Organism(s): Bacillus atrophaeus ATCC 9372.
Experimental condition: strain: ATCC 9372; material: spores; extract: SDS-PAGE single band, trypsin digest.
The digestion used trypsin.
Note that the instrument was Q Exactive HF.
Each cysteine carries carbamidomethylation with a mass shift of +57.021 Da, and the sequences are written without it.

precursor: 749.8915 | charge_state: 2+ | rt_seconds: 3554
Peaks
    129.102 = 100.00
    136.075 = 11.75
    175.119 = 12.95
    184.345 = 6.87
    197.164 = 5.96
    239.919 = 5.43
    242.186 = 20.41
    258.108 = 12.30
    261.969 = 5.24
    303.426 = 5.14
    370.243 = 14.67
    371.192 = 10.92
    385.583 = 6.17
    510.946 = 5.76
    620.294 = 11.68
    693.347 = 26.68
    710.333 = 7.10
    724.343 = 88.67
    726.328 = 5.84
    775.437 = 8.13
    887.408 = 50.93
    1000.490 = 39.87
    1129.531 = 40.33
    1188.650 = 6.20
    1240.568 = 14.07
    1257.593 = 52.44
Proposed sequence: IKQELYPYSMAR
Chance of being right: 99%
Other candidates: none
Modified residues: none; Chemical formula: C68H107N17O19S; Calculated monoisotopic mass: 1497.7650 Da; Precursor error: +2.3 ppm; Bonds covered: 7 of 11; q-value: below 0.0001; Order not fixed by the main ion series: P7-A11
Identified fragments: 724.34 y6, 1257.59 y10, 887.41 y7, 1129.53 y9, 1000.49 y8, 693.35 y11^2, 242.19 b2, 370.24 b3, 1240.57 y10-NH3, 175.12 y1, 258.11 internal-QE, 136.08 imm Y, 620.29 y10-H2O^2, 371.19 internal-QEL, 775.44 b6